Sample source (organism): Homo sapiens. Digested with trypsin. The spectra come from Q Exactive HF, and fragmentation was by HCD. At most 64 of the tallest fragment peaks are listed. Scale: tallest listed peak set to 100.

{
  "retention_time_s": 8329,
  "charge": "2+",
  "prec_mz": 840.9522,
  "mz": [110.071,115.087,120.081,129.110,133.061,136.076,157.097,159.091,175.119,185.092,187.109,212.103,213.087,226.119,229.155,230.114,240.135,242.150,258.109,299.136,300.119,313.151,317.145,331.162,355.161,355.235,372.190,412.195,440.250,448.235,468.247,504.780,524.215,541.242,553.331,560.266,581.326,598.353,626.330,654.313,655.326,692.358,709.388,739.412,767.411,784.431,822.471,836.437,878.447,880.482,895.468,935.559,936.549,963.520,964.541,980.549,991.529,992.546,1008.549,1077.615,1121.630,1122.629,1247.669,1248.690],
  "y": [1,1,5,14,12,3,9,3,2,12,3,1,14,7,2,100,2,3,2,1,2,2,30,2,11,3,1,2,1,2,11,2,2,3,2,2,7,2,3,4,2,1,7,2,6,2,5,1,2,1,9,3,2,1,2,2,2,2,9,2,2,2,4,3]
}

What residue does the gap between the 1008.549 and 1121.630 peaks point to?
Observed difference: 113.081. Matching residue: leucine or isoleucine (L/I). Residue mass: 113.084.

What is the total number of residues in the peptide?
A total of 15 residues.

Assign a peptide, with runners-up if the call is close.
WPQELLQLLGSVSPN
Conf.: 99%

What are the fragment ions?
133.061 = y1 | 230.114 = y2 | 317.145 = y3 | 560.266 = y6 | 412.195 = b3 | 541.242 = b4 | 767.411 = b6 | 895.468 = b7 | 1008.549 = b8 | 1121.630 = b9 | 212.103 = y2-H2O | 213.087 = y2-NH3 | 299.136 = y3-H2O | 300.119 = y3-NH3 | 524.215 = b4-NH3 | 878.447 = b7-NH3 | 991.529 = b8-NH3 | 1247.669 = b11-H2O | 739.412 = a6 | 157.097 = int. SP-CO | 185.092 = int. SP | 187.109 = int. SV | 226.119 = int. PQ | 242.150 = int. LQ | 258.109 = int. QE | 331.162 = int. GSVS | 355.161 = int. PQE | 355.235 = int. LLQ | 468.247 = int. PQEL | 581.326 = int. PQELL | 709.388 = int. PQELLQ | 159.091 = imm W | 1122.629 = b9 isotope

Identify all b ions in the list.
b3, b4, b6, b7, b8 and b9.

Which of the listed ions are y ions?
y1, y2, y3 and y6.

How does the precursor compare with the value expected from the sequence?
Calculation gives m/z 840.9514, hence an error of +0.9 ppm.

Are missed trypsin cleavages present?
It has none.